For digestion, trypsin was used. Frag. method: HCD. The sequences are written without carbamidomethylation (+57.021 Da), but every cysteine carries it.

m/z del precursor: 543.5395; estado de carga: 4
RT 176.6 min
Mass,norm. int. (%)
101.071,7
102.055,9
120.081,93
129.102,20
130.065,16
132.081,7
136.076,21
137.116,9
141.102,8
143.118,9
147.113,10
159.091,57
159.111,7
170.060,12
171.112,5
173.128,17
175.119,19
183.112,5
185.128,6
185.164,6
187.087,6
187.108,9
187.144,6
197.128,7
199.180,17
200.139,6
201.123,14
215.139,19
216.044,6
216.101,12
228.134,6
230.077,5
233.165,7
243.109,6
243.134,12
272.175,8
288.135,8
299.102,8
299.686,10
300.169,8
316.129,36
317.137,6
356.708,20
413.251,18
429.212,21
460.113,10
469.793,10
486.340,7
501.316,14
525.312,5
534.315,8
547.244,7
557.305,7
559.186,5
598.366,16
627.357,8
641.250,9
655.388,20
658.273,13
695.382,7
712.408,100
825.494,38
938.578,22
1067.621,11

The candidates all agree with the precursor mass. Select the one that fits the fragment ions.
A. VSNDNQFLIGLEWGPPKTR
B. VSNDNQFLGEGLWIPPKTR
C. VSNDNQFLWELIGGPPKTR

Option: C; peptide: VSNDNQFLWELIGGPPKTR. b and y ion matches: 8 for A, 9 for B and 16 for C.

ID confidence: 99%
Fragment ions:
m/z 101.07: immonium Q
m/z 102.06: immonium E
m/z 120.08: immonium F
m/z 143.12: internal IG-CO
m/z 159.09: immonium W
m/z 159.11: a2
m/z 171.11: internal IG
m/z 175.12: y1
m/z 187.11: b2
m/z 215.14: internal EL-CO
m/z 228.13: internal IGG
m/z 230.08: internal ND
m/z 243.11: internal NQ
m/z 243.13: internal EL
m/z 272.18: internal LW-CO
m/z 288.14: internal WE-CO
m/z 299.69: y5++
m/z 300.17: internal LW
m/z 316.13: internal WE
m/z 356.71: y7++
m/z 413.25: y8++
m/z 429.21: internal LWE
m/z 469.79: y9++
m/z 501.32: y4
m/z 525.31: y10-H2O++
m/z 534.32: y10++
m/z 598.37: y5
m/z 627.36: y11++
m/z 641.25: b6-NH3
m/z 655.39: y6
m/z 658.27: b6
m/z 695.38: y7-NH3
m/z 712.41: y7
m/z 825.49: y8
m/z 938.58: y9
m/z 1067.62: y10